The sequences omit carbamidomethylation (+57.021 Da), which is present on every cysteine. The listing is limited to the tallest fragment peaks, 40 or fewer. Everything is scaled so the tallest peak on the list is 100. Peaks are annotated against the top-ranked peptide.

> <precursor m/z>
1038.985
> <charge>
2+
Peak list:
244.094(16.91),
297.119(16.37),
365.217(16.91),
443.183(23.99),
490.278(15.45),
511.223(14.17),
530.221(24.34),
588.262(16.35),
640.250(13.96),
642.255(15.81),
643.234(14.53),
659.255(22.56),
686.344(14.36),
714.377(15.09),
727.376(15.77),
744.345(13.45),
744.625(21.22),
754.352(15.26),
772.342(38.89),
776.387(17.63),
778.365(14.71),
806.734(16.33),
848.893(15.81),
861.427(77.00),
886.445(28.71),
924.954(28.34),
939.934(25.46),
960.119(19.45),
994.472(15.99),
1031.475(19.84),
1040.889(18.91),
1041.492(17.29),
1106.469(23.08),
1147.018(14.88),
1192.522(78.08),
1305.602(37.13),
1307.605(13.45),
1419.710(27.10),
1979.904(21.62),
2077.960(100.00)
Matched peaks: y(4) at 490.278 | y(8) at 861.427 | y(11) +SDE at 1192.522 | y(12) +I at 1305.602 | b(4) at 443.183 | b(5) +S at 530.221 | b(6) +E at 659.255 | b(7) +L at 772.342 | y(11)-NH3++ at 588.262 | y(18)-H2O++ at 994.472 | b(3)-NH3 at 297.119 | b(7)-H2O at 754.352 | a(7) at 744.345
Peptide: AQNESELISDEAQGDMALR
Probability correct: 0.90
Formula: C83H137N25O35S | Backbone bonds with an ion: 7 of 18 | Source protein: Unconventional myosin-VI (Myo6, Q64331) | Precursor neutral mass: 2075.955 Da | Specificity: one end was not made by the enzyme | Stretches of unproven order: A1-E4, S9-E11, A12-D15, M16-R19

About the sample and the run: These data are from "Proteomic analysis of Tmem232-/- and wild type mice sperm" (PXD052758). Species: Mus musculus. Conditions of this sample: material: sperm from caudal epididymis; time: 8 weeks old; multiplexed genotypes: Tmem232 knockout and wild type. The digestion used trypsin. Analysis was carried out on timsTOF Pro. These are deconvoluted peaks, so an ion of higher charge, the precursor included, can appear at its 1+ m/z.